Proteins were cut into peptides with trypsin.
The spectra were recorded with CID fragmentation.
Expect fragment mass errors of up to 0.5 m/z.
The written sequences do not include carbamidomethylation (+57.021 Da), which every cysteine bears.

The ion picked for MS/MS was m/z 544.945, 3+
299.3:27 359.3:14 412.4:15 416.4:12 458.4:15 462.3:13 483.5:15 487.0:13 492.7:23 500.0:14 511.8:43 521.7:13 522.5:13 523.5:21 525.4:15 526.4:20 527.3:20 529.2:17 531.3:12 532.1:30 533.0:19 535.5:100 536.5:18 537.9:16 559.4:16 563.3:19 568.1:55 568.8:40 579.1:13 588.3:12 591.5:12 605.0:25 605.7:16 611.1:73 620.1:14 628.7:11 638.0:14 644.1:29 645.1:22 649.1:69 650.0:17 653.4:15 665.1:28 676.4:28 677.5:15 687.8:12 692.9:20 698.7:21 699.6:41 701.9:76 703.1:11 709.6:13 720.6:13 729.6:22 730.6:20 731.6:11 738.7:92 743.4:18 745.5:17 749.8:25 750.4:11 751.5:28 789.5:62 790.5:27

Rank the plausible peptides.
MVDEHLYWTVALR, high

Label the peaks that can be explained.
359.3 -> y3 | 458.4 -> y4 | 559.4 -> y5 | 745.5 -> y6 | 511.8 -> y8++ | 701.9 -> y11++ | 751.5 -> y12++ | 537.9 -> b8++ | 588.3 -> b9++ | 638.0 -> b10++

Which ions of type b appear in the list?
b8, b9 and b10.

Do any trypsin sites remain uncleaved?
It has none.

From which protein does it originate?
Failed axon connections-like protein (CGI_10004518, K1Q2C5), residues 142 to 154; it is shared, with other genes numbering 1.